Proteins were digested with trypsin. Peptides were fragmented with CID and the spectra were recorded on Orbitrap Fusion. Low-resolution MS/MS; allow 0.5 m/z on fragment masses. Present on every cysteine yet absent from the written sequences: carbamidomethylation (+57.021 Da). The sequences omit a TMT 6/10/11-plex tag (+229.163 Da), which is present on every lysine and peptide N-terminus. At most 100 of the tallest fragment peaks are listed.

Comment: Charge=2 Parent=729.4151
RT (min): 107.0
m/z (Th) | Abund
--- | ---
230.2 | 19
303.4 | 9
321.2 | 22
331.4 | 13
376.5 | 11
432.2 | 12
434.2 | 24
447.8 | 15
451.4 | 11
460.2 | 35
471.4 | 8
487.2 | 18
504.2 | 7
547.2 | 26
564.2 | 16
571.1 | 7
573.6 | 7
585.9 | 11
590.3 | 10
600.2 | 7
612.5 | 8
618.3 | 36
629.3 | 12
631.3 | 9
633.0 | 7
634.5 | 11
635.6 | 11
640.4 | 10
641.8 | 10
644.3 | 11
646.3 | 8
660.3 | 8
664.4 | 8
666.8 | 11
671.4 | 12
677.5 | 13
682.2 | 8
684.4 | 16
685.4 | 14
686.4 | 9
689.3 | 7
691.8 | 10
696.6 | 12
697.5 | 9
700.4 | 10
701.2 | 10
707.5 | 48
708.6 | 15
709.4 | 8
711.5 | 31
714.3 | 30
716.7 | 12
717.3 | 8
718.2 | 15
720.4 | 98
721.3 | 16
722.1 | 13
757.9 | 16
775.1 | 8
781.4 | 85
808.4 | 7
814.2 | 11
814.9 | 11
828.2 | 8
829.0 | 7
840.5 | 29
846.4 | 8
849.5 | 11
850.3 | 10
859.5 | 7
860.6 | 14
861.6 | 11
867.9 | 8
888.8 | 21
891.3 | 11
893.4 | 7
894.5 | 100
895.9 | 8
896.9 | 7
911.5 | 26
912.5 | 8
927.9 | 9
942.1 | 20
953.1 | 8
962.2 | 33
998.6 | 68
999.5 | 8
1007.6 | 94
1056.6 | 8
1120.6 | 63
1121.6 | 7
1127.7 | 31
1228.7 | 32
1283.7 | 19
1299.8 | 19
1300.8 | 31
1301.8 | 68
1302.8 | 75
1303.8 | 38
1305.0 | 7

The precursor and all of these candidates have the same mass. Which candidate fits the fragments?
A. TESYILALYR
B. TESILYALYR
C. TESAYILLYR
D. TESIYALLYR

Select C (TESAYILLYR). Number of matched b and y ions: 12 for A, 13 for B, 16 for C and 14 for D.

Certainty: almost certain
Ions assigned: 432.2 -> a2; 434.2 -> y3-NH3; 451.4 -> y3; 460.2 -> b2; 547.2 -> b3; 564.2 -> y4 or y9^2; 590.3 -> a4; 600.2 -> b4-H2O; 618.3 -> b4; 677.5 -> y5; 720.4 -> p-H2O^2; 781.4 -> b5; 840.5 -> y6; 894.5 -> b6; 911.5 -> y7; 912.5 -> y7 M+1; 998.6 -> y8; 999.5 -> y8 M+1; 1007.6 -> b7; 1120.6 -> b8; 1121.6 -> b8 M+1; 1127.7 -> y9; 1283.7 -> b9